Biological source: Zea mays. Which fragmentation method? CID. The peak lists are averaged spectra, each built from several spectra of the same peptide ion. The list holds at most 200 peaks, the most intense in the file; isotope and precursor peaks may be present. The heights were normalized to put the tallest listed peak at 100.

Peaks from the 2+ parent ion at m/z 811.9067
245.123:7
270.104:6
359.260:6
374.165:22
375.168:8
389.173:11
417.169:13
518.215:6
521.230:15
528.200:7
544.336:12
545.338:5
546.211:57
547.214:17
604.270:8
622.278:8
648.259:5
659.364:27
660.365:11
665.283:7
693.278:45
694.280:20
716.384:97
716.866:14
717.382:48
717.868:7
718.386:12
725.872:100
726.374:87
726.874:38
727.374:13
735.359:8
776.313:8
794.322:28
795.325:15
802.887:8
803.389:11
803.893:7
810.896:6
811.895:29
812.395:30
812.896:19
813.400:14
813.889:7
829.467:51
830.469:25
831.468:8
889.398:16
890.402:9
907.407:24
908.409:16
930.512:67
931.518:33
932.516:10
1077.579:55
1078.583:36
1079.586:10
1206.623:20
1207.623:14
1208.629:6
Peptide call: GDPFEFTLGN(+0.98)GQVIK
P(correct): 0.98
Modified residues: deamidation on N10
Calculated monoisotopic mass: 1621.7988 Da
Matched intensity: 97%
Bond coverage: 10 of 14
Residues whose order the peaks leave open: G1-D2, G11-Q12, V13-K15
What each peak is: 245.12 PF internal, 270.10 b(3), 359.26 y(3), 374.17 PFE internal, 375.17 PFE internal+i, 389.17 a(4), 417.17 b(4), 518.22 a(5), 521.23 PFEF internal, 528.20 b(5)-H2O, 544.34 y(5), 545.34 y(5)+i, 546.21 b(5), 547.21 b(5)+i, 622.28 PFEFT internal, 659.36 y(6), 660.37 y(6)+i, 665.28 a(6), 693.28 b(6), 694.28 b(6)+i, 716.38 y(7), 716.87 y(13)-H2O²⁺, 717.38 y(7)+i, 718.39 y(7)+2i, 725.87 y(13)²⁺, 726.37 y(13)²⁺+i, 726.87 y(13)²⁺+2i, 727.37 y(13)²⁺+3i, 735.36 PFEFTL internal, 776.31 b(7)-H2O, 794.32 b(7), 795.33 b(7)+i, 802.89 precursor-H2O²⁺, 803.39 precursor-NH3²⁺, 803.89 precursor-NH3²⁺+i, 811.90 precursor²⁺, 812.40 precursor²⁺+i, 812.90 precursor²⁺+2i, 813.40 precursor²⁺+3i, 829.47 y(8), 830.47 y(8)+i, 831.47 y(8)+2i, 889.40 b(8)-H2O, 890.40 b(8)-H2O+i, 907.41 b(8), 908.41 b(8)+i, 930.51 y(9), 931.52 y(9)+i, 932.52 y(9)+2i, 1077.58 y(10), 1078.58 y(10)+i, 1079.59 y(10)+2i, 1206.62 y(11), 1207.62 y(11)+i, 1208.63 y(11)+2i